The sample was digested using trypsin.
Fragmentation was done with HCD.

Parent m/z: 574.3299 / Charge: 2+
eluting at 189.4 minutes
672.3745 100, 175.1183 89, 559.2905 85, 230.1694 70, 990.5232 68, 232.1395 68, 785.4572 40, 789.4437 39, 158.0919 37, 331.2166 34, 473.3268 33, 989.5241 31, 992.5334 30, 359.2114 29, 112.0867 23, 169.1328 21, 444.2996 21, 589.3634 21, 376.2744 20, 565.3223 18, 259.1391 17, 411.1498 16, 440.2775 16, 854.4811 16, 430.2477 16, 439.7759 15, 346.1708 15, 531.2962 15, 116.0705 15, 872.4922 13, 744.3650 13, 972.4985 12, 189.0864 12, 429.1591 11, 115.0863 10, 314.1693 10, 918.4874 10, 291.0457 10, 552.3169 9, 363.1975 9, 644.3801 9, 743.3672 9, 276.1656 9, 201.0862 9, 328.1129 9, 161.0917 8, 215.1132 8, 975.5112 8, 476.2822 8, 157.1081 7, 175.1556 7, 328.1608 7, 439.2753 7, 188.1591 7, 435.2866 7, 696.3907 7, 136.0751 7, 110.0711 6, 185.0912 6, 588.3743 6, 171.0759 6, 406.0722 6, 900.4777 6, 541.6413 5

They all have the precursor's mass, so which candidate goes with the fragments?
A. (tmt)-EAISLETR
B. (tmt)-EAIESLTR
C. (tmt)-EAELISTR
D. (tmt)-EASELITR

Answer: C
Ion types: b and y; matched: 6 for A, 8 for B, 12 for C and 6 for D.

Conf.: 0.99
Ion assignments:
175.1183  y1
276.1656  y2
363.1975  y3
476.2822  y4
589.3634  y5
789.4437  y7
359.2114  b1
430.2477  b2
559.2905  b3
672.3745  b4
785.4572  b5
872.4922  b6
157.1081  y1-H2O
158.0919  y1-NH3
259.1391  y2-NH3
346.1708  y3-NH3
854.4811  b6-H2O
331.2166  a1
531.2962  a3
644.3801  a4
565.3223  parent-H2O^2
161.0917  internal ST-CO
171.0759  internal ST-H2O
189.0864  internal ST
201.0862  internal AE
314.1693  internal AEL
112.0867  immonium R-NH3
230.1694  whole tag